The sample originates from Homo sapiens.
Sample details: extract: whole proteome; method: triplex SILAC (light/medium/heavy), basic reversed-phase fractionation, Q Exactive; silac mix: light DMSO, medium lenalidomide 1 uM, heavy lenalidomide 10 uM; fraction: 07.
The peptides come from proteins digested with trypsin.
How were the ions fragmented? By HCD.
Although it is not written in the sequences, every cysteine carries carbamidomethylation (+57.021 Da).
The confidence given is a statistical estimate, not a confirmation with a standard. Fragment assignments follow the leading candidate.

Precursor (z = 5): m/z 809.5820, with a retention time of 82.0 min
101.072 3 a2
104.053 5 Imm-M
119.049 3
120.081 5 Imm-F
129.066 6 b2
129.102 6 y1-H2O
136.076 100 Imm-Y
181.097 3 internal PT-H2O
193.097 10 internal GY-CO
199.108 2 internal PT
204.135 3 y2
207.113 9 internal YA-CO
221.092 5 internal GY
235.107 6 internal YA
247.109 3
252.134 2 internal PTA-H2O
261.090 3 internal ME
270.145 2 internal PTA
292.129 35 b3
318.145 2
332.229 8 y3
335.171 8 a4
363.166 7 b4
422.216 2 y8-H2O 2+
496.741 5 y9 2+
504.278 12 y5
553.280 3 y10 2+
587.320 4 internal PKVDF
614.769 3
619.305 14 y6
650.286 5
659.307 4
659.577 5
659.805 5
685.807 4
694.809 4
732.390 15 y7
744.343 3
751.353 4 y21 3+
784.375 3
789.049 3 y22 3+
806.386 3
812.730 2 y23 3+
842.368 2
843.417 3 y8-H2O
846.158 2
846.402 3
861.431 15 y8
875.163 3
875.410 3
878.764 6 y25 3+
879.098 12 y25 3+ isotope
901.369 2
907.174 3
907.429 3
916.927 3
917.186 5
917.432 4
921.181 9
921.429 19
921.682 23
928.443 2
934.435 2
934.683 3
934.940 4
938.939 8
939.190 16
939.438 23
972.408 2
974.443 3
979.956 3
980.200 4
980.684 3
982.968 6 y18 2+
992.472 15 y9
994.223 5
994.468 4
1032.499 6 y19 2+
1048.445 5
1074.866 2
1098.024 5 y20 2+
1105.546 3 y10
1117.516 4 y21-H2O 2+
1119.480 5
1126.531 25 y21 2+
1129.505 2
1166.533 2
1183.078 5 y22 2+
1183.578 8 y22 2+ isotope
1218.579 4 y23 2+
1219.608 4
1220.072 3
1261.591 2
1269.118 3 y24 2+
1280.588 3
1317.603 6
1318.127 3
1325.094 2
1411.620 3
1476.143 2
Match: AGYAGEDCPKVDFPTAIGMVVERDDGSTLMEIDGDKGK
Estimated probability: 99%
Not ruled out: none close
Elemental formula: C171H271N45O62S3; Monoisotopic mass: 4042.8598 Da; Precursor mass error: +3.4 ppm; Intensity explained: 61%; Source protein: Actin-like protein 6A (ACTL6A, O96019); Organism: Homo sapiens; Measured neutral mass: 4042.874 Da; Residues the ladder does not order: A1-G2, G5-F13, V21-T28, G34-D35, G37-K38